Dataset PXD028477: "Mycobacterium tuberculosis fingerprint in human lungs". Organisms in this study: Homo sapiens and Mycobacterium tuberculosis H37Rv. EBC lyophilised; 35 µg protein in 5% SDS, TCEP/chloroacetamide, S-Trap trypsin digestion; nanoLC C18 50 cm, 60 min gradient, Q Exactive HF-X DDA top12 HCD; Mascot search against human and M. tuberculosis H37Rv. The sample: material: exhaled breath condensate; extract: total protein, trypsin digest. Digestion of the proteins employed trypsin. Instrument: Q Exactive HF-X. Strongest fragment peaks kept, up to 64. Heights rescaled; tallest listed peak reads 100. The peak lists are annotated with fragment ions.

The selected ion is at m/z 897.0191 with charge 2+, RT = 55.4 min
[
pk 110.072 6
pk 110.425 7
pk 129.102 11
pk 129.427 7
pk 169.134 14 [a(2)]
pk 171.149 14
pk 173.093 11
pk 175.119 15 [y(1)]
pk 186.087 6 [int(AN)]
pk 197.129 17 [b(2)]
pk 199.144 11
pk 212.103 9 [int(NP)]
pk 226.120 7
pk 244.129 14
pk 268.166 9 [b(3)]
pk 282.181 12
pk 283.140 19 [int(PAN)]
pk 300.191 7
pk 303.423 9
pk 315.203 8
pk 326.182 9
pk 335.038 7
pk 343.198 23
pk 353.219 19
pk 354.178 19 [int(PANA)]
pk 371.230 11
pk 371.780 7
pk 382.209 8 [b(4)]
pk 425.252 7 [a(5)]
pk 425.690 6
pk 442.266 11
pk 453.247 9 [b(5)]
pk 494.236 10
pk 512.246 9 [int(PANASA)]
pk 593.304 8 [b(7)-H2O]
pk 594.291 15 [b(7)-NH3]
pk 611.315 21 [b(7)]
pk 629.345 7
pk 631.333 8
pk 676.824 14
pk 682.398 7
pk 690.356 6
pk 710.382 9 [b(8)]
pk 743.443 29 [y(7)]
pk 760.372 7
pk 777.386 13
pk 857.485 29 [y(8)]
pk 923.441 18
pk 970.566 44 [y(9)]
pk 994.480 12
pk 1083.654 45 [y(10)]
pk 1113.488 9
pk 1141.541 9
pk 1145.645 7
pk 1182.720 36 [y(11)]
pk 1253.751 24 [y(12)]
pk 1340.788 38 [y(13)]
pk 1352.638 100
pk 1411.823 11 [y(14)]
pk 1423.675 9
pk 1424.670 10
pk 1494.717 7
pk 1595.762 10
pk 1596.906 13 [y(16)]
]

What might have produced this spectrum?
VPANASAVILNPTLVASR
Est. probability: 99%
Probably mixed in: VVTAAPNFAYEWAAQR, charge 2, m/z 897.45; its peaks: 199.144 b(2); 300.191 b(3); 371.230 b(4); 442.266 b(5); 631.333 y(5); 760.372 y(6); 923.441 y(7); 994.480 y(8); 1141.541 y(9); 1352.638 y(11); 1423.675 y(12); 1494.717 y(13); 1595.762 y(14)